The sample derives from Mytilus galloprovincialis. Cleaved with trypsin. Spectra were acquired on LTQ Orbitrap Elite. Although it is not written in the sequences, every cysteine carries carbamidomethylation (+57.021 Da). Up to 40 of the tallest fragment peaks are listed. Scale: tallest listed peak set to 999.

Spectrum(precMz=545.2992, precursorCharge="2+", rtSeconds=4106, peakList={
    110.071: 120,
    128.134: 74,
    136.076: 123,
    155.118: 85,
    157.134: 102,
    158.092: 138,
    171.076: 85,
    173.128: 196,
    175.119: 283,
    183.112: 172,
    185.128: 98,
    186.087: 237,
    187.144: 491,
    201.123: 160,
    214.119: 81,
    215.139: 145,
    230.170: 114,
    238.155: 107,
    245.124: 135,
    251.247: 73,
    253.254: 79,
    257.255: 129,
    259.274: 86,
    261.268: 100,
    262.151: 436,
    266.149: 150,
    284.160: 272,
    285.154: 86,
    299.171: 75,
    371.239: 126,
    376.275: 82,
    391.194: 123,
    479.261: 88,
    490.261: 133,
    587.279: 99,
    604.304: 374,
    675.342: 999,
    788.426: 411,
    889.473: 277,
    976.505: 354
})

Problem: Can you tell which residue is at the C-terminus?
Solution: It is arginine (R).

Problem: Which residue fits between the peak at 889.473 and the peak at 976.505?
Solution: Delta = 87.032; match: serine (S) (residue mass 87.032).

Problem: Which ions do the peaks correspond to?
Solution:
157.13: int(LA-CO)
158.09: y(1)-NH3
173.13: a(2)
175.12: y(1)
183.11: b(2)-H2O
185.13: int(LA)
186.09: int(AN)
187.14: int(TL-CO)
201.12: b(2)
214.12: int(NV)
215.14: int(TL)
245.12: y(2)-NH3
262.15: y(2)
284.16: b(3)-H2O
285.15: int(ANV)
299.17: int(LAN)
391.19: y(3)
490.26: y(4)
587.28: y(5)-NH3
604.30: y(5)
675.34: y(6)
788.43: y(7)
889.47: y(8)
976.51: y(9)

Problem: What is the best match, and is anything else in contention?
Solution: LSTLANVESR, probability 99%

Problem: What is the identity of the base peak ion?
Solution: That's y(6) at m/z 675.342, in other words the last 6 residues (ANVESR), charge 1+.